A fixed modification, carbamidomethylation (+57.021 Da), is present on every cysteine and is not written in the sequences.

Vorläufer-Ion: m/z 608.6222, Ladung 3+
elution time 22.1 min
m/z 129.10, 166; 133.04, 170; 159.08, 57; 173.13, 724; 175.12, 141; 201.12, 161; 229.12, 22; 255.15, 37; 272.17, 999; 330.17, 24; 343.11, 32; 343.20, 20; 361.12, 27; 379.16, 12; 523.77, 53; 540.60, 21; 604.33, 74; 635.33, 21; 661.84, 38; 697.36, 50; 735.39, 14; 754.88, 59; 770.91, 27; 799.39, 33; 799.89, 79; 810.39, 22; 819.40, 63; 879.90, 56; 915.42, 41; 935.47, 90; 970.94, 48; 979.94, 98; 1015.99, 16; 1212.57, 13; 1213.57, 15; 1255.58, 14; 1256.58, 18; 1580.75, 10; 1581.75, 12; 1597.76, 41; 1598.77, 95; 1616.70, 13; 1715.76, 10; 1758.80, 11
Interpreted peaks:
175.12: y_1
604.33: y_10(2+)
661.84: y_11(2+)
697.36: y_12(2+)
754.88: y_13(2+)
819.40: y_14(2+)
810.39: y_14-H2O(2+)
159.08: a_2
Rank 1: GEEDADGSKTQDLFRR (confidence 90%)
Modifications: none | Elemental formula: C74H118N24O30 | Error: +0.1 ppm | Matched intensity: 13% | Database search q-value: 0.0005 | Protein's organism: Homo sapiens | Stretches of unproven order: G1-E2, G7-R15

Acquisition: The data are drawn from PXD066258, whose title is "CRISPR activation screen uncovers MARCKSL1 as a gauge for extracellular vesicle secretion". Species of origin: Homo sapiens. Enzyme used for proteolysis: trypsin. How were the ions fragmented? By HCD.